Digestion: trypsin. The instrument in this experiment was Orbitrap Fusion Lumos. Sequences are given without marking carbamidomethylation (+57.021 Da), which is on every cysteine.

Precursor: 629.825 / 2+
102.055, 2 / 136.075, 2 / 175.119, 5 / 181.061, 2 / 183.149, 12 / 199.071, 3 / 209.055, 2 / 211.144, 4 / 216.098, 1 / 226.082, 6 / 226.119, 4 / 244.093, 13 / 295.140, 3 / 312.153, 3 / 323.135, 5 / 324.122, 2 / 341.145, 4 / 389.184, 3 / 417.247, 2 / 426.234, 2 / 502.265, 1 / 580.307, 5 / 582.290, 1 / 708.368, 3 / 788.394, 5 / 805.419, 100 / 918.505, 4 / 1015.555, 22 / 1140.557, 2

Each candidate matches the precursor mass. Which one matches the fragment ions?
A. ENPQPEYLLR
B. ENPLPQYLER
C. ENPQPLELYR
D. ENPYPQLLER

B
Matched fragment ions of the b and y series: 5 for A, 9 for B, 6 for C and 6 for D.

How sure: 0.99
Interpreted peaks:
y6	805.419
y8	1015.555
b2	244.093
internal-PL-28	183.149
b2-18	226.082
y6-17	788.394
b3-18	323.135
y1	175.119
y4	580.307
y7	918.505
internal-PL	211.144
b3	341.145
internal-PQ	226.119
internal-PQY	389.184
y5	708.368
a1	102.055
y3	417.247
b3-17	324.122
immonium Y	136.075
a2	216.098
internal-LPQY	502.265